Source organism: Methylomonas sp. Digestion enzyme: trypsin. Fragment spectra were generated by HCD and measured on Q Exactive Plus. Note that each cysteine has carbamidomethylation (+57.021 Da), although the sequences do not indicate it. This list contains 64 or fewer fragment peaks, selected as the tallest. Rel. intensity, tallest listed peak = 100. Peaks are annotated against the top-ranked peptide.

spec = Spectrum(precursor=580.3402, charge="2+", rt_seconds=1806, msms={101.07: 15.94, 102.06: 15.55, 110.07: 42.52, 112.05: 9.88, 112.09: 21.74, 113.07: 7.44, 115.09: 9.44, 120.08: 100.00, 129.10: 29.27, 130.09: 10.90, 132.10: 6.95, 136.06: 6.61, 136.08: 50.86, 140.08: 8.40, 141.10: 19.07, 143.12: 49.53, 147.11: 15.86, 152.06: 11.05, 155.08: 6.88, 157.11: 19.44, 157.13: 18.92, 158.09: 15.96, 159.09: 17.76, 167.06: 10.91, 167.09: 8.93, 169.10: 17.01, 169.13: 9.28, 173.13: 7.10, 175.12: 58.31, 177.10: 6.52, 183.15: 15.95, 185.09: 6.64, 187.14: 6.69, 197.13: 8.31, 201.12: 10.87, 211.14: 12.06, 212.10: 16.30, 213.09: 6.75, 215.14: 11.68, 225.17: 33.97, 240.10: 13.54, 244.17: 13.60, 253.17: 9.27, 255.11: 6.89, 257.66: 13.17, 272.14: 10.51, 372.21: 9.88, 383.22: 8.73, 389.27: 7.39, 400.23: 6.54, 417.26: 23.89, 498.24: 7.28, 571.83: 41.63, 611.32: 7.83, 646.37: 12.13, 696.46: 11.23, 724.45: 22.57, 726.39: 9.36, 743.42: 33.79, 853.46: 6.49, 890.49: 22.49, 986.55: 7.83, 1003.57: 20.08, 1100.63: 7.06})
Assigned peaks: 112.09 = immonium R-NH3; 120.08 = immonium F; 157.11 = y1-H2O; 158.09 = y1-NH3; 175.12 = y1; 253.17 = b2-NH3; 257.66 = b4++; 272.14 = y2-NH3; 372.21 = y6++; 389.27 = a3; 400.23 = b3-NH3; 417.26 = b3; 571.83 = precursor-NH3++; 646.37 = y5; 696.46 = a6; 724.45 = b6; 726.39 = y6-NH3; 743.42 = y6; 890.49 = y7; 986.55 = y8-NH3; 1003.57 = y8
Interpretation: RIFPPLFNR (confidence 99%)
Calculated mass: 1158.6662 Da; Error: -0.3 ppm; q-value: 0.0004; Precursor neutral mass: 1158.666 Da